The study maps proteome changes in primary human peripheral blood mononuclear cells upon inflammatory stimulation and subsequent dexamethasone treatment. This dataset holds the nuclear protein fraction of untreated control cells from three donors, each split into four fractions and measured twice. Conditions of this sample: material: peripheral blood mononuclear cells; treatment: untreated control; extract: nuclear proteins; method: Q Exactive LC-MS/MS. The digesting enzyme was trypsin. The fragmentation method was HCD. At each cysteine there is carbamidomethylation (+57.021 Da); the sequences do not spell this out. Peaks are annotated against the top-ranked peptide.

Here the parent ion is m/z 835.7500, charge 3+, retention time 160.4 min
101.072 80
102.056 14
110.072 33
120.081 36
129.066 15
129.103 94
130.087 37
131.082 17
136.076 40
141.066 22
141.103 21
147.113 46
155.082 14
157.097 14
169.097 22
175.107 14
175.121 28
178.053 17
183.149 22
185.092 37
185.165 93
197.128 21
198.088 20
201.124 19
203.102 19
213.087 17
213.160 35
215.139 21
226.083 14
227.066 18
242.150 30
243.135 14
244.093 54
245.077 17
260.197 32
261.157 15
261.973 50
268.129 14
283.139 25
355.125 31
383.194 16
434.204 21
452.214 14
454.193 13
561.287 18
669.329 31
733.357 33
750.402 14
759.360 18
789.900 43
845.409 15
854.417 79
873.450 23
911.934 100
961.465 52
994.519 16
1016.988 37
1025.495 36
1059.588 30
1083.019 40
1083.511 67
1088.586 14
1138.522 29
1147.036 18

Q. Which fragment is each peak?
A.
imm. Q: 101.072
imm. E: 102.056
imm. Y: 136.076
y1: 175.121
a2: 185.165
b2: 213.160
y9++: 561.287
y11++: 669.329
y12++: 733.357
y6: 750.402
y13++: 789.900
y14-H2O++: 845.409
y14++: 854.417
y15++: 911.934
y16++: 961.465
y17-NH3++: 1016.988
y17++: 1025.495
y18++: 1083.019
y19-NH3++: 1138.522
y19++: 1147.036

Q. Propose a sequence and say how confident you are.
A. VLQDQVDELQSELEEYRAQGR (confidence 90%)

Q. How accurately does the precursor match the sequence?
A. m/z calculated: 835.7454. Resulting error: +5.5 ppm.

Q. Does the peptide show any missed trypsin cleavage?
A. Missed sites: 1, after R17.

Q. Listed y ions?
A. y1, y6, y9, y11, y12, y13, y14, y15, y16, y17, y18 and y19.

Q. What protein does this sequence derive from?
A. Ninein (NIN, Q8N4C6), residues 546 to 566.